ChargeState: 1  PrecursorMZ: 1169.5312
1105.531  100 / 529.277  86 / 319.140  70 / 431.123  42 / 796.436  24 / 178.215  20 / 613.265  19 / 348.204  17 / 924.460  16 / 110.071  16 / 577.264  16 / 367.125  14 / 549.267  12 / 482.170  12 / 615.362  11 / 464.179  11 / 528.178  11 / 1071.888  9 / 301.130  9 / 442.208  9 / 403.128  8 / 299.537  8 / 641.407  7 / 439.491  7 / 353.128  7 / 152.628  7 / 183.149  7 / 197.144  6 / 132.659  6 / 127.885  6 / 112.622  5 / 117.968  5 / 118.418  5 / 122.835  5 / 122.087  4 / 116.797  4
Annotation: p-CH4SO = 1105.53, y4 = 529.28, y2 = 319.14, b4 = 431.12, y7 = 796.44, internal PLH = 348.20, b9-CH4SO = 924.46, imm H = 110.07, b6-CH4SO = 577.26, b4-CH4SO = 367.13, b5-CH4SO = 464.18, b5 = 528.18, y2-H2O = 301.13, a4 = 403.13
Best hit: [Gln->pyro-Glu]-QM[Oxidation]DGPLPLHY (prob. 0.99)
Chemical formula: C53H76N12O16S | Explained intensity: 71% | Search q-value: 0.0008 | From protein: Sestrin-1 (SESN1, Q9Y6P5) | Organism: Homo sapiens | Order not shown by the fragments: Q1-D3, P7-L8, H9-Y10

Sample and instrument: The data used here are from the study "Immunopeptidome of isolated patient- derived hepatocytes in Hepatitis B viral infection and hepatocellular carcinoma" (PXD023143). The sample is from Homo sapiens. Conditions of this sample: extract: HLA-I bound peptides (immunoprecipitation). No enzymatic digestion preceded the measurement of these peptides. Tandem mass spectra were obtained on Orbitrap Fusion Lumos by means of HCD fragmentation.